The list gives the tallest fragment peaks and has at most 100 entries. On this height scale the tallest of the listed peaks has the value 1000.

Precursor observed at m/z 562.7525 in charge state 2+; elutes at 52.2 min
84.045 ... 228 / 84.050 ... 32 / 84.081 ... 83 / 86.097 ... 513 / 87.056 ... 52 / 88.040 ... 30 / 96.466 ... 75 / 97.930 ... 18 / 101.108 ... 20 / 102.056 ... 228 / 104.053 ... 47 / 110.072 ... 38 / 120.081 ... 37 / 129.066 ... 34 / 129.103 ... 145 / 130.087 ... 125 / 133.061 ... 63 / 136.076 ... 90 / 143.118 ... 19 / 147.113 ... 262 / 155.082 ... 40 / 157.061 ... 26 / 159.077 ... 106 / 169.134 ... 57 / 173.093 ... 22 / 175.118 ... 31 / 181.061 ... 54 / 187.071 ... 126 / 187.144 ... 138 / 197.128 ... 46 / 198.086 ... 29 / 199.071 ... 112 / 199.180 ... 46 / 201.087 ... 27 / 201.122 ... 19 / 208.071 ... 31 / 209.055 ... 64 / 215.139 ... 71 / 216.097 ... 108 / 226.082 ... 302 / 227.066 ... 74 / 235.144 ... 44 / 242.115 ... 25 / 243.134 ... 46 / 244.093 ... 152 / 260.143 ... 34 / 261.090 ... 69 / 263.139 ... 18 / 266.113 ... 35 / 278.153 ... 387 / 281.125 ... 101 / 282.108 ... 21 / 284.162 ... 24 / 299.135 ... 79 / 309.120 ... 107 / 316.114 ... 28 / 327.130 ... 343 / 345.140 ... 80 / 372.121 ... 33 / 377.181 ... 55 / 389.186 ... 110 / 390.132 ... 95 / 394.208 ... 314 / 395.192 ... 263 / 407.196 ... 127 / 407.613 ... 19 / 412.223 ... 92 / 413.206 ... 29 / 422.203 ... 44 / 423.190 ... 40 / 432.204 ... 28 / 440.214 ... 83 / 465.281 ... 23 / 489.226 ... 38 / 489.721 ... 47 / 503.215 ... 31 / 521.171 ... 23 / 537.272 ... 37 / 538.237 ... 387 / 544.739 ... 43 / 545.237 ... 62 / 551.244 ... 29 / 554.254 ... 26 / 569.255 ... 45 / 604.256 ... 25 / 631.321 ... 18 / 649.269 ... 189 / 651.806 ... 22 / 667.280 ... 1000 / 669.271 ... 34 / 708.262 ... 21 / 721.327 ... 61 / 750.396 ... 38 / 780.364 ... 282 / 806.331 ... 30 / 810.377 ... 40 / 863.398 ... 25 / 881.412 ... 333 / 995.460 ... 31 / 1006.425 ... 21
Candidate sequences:
#1 ENTIEMEMK - confident, 99%
Mods: none
Formula: C45H77N11O18S2
Mass error: +1.3 ppm
Precursor neutral mass: 1123.490 Da
Peak annotations: 84.045 [imm(E-H2O)] | 84.081 [imm(K-NH3)] | 86.097 [imm(L/I)] | 87.056 [imm(N)] | 101.108 [imm(K)] | 102.056 [a1+] | 104.053 [imm(M)] | 129.103 [y1-H2O+] | 130.087 [y1-NH3+] | 147.113 [y1+] | 187.144 [internal TI-CO] | 197.128 [internal TI-H2O] | 215.139 [internal TI] | 216.097 [a2+] | 226.082 [b2-H2O+] | 227.066 [b2-NH3+] | 243.134 [internal IE] | 244.093 [b2+] | 260.143 [y2-H2O+] | 261.090 [internal EM] | 278.153 [y2+] | 327.130 [b3-H2O+] | 345.140 [b3+] | 372.121 [internal EME-H2O] | 389.186 [y3-H2O+] | 390.132 [internal EME] | 407.196 [y3+] | 432.204 [y7-H2O++] | 440.214 [b4-H2O+] | 489.226 [y8-H2O++] | 489.721 [y8-NH3++] | 503.215 [internal IEME] | 521.171 [internal EMEM] | 538.237 [y4+] | 569.255 [b5-H2O+] | 649.269 [y5-H2O+] | 667.280 [y5+] | 780.364 [y6+] | 863.398 [y7-H2O+] | 881.412 [y7+] | 995.460 [y8+]

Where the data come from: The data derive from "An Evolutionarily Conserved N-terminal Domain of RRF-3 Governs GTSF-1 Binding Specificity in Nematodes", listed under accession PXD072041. The study covers Caenorhabditis briggsae and Pristionchus pacificus. Sample conditions: material: whole animals (gravid adults); genotype: wild type; treatment: IgG control (rabbit IgG); time: adult; extract: immunoprecipitation. Proteolysis was carried out with trypsin. Spectra from Q Exactive Plus, fragmentation method HCD.